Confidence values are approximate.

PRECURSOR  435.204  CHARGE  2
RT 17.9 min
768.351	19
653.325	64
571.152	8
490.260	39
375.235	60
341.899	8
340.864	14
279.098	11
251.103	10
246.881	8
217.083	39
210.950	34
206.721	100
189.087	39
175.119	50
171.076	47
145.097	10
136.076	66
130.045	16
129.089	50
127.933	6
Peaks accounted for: y1+ +R = 175.119; y3+ +LS = 375.235; y4+ +D = 490.260; y5+ +Y = 653.325; y6+ +D = 768.351; b2+ +TD = 217.083; a2+ = 189.087; DY-CO internal = 251.103; DY internal = 279.098; Y immonium = 136.076
Best candidate: TDYDLSR
Reliability: very high, 99%
Mods: none
Molecular formula: C36H56N10O15
Theoretical neutral mass: 868.3927 Da
Matched intensity: 57%
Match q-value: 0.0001
Protein's organism: Pyrococcus furiosus
Precursor neutral mass: 868.393 Da
Residues the ladder does not order: L5-S6

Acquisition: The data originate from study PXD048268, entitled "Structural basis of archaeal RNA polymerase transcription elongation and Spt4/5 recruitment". The sample was taken from Pyrococcus furiosus. The sample: material: His-tag affinity eluate from cell lysate; genotype: His-tagged rpoD (RNA polymerase subunit D); treatment: pulldown bait: His-tagged RNA polymerase; time: 12 hours growth; medium: half-strength SME with yeast extract, peptone, pyruvate; setting: 95 °C, anaerobic. Proteolysis was carried out with trypsin. Data were collected on Q Exactive HF.